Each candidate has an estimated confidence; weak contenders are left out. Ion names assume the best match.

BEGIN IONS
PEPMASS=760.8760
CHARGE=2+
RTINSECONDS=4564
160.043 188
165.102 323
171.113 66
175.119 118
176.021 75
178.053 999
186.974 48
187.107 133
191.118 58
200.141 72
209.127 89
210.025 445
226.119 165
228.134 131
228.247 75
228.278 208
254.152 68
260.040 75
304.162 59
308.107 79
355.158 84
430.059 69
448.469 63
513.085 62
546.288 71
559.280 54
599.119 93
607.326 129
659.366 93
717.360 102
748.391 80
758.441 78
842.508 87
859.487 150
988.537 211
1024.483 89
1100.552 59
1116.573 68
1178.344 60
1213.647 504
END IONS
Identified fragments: y1 175.119; y2 304.162; b2 308.107; y4 546.288; y10^2 607.326; y6 758.441; y7 859.487; y8 988.537; y10 1213.647
Top hit: FC[Carbamidomethyl]PQETVILEER - 99%
PTMs: carbamidomethylation on C2 | Chemical formula: C66H105N17O22S | Share of listed intensity explained: 25% | Observed mass: 1519.737 Da

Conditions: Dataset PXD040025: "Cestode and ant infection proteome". Taxonomy: Temnothorax nylanderi. The protease used was trypsin. Acquired on Q Exactive HF with HCD.